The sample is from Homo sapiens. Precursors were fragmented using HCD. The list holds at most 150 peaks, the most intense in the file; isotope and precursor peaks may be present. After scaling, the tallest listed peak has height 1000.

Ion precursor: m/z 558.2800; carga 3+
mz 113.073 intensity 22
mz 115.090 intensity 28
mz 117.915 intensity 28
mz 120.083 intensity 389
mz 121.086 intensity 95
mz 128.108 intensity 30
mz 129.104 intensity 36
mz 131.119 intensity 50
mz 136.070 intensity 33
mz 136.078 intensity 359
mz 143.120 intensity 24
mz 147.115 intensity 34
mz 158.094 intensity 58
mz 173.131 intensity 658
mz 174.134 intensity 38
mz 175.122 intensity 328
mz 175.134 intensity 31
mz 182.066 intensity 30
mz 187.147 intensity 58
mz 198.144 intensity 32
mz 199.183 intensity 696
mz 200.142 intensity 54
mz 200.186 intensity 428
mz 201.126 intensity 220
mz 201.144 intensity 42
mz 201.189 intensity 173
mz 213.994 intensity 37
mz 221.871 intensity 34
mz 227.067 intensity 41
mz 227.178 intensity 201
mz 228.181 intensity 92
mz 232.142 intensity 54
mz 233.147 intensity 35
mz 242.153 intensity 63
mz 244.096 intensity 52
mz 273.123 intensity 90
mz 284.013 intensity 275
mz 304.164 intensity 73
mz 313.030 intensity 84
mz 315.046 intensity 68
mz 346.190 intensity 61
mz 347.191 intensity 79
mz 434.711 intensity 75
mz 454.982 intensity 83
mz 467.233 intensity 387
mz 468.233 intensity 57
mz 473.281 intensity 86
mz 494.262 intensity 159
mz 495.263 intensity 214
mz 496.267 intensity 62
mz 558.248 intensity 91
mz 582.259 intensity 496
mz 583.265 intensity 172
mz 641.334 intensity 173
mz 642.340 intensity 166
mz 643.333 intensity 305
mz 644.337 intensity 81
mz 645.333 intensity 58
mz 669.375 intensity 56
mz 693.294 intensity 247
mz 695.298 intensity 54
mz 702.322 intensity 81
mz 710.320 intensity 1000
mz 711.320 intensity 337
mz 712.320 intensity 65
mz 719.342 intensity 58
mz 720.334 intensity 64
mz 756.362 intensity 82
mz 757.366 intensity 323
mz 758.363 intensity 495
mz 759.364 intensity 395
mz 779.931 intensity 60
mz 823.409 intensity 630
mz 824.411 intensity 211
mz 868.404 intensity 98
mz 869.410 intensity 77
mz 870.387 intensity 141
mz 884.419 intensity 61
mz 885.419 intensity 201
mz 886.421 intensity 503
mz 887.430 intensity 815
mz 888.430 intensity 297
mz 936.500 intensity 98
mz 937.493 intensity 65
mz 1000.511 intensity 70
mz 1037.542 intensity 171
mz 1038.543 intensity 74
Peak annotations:
mz,ion
175.122,y1
304.164,y2
467.233,y3
582.259,y4
710.320,y5
823.409,y6
936.500,y7
1037.542,y8
201.126,b2
158.094,y1-NH3
693.294,y5-NH3
719.342,b7-H2O
720.334,b7-NH3
173.131,a2
199.183,int LL-CO
227.178,int LL
242.153,int LQ
244.096,int QD
273.123,int GNT
136.078,Imm-Y
174.134,a2 13C
468.233,y3 13C
583.265,y4 13C
711.320,y5 13C
712.320,y5 13C2
824.411,y6 13C
1038.543,y8 13C
Interpretation: SLGNTYTLLQDYER
Certainty: secure, 99%
Modifications: none
Formula: C73H113N19O26
Calculated mass: 1671.8104 Da
Intensity explained: 47%
Cleavages seen: 9 of 13
Source protein: G-protein-signaling modulator 1 (GPSM1, Q86YR5)
Measured neutral mass: 1671.818 Da